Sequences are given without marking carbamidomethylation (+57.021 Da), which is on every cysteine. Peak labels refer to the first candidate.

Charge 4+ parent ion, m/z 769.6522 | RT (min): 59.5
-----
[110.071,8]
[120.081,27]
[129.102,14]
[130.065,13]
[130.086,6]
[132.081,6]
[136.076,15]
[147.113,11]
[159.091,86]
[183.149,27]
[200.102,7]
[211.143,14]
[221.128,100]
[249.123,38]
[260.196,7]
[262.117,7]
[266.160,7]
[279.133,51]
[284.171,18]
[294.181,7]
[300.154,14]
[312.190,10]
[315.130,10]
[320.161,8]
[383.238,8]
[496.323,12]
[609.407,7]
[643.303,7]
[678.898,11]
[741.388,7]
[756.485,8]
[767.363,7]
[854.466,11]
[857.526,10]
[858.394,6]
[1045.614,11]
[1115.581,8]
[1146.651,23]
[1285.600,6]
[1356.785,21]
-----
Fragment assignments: 147.113 y1 +K; 284.171 y2 +H; 383.238 y3 +V; 496.323 y4 +L; 609.407 y5 +I; 857.526 y7 +TF; 1045.614 y9 +ST; 1146.651 y10 +T; 1356.785 y12 +PI; 678.898 y12^2+; 249.123 b2 +TF; 320.161 b3 +A; 767.363 b14^2+; 129.102 y1-H2O; 130.086 y1-NH3; 266.160 y2-H2O; 221.128 a2; 183.149 internal-PI-CO; 200.102 internal-AQ; 211.143 internal-PI; 294.181 internal-PIT-H2O; 312.190 internal-PIT; 315.130 internal-AQD; 110.071 imm H; 120.081 imm F; 159.091 imm W
Leading candidate: TFAQDLTDQKGDNVWPITSTTFILVHK
Match confidence: 0.99
Precursor error: +2.7 ppm
Bonds covered: 12 of 26
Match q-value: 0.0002
Residues the ladder does not order: T1-F2, Q4-V14, P16-I17, S19-T20, T21-F22

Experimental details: Protease for the digest: trypsin. Mass spectrometer: Q Exactive. Fragmentation method: HCD.